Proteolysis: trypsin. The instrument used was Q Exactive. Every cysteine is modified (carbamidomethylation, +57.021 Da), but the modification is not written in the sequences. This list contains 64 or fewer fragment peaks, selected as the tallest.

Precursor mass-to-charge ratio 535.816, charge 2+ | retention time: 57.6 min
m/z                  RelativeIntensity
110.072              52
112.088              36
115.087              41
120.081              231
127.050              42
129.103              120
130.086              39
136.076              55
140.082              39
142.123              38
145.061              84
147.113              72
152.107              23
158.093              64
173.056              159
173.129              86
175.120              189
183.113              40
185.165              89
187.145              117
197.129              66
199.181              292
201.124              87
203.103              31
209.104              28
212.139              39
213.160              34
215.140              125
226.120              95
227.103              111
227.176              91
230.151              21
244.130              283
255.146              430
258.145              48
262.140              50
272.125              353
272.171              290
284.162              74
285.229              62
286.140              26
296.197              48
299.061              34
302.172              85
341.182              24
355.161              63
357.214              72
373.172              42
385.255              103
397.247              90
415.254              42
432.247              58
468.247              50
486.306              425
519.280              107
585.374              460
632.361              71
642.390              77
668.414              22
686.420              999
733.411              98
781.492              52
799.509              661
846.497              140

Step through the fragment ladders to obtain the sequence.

The precursor at m/z 535.816, charge 2+, has a neutral mass of 1069.617 Da.

y ions: C-terminus first, starting mass water plus a proton (19.018):
y1 175.120: +156.102 = R
y2 272.171: +97.051 = P
y3 385.255: +113.084 = L/I
y4 486.306: +101.051 = T
y5 585.374: +99.068 = V
y6 686.420: +101.046 = T
y7 799.509: +113.089 = L/I
The gap from the last y ion to the whole peptide (MH+) is 271.12, which corresponds to a mass that would fit D + R

In the b series, reading runs from the N-terminus and begins at a proton (1.007):
b2 173.056: +172.049 = a mass that would fit D + G
b3 272.125: +99.069 = V

Partial sequence: <172.049>VLTVTLPR. L is written for L/I.

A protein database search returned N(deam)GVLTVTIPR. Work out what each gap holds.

Gap 172.049 -> N(deam)G (172.048)
Calculated mass 1069.613 Da; observed 1069.617 Da.

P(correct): 98%
Fragment assignments: 112.088 = imm(R-NH3); 145.061 = a2; 158.093 = y1-NH3; 173.056 = b2; 173.129 = int. TV-CO; 175.120 = y1; 183.113 = int. TV-H2O; 185.165 = int. VL-CO; 187.145 = int. LT-CO; 197.129 = int. LT-H2O; 201.124 = int. TV; 213.160 = int. VL; 215.140 = int. LT; 244.130 = a3; 255.146 = y2-NH3; 272.125 = b3; 272.171 = y2; 284.162 = int. TVT-H2O; 302.172 = int. TVT; 385.255 = y3; 415.254 = int. LTVT; 468.247 = b5-H2O; 486.306 = y4; 585.374 = y5; 668.414 = y6-H2O; 686.420 = y6; 781.492 = y7-H2O; 799.509 = y7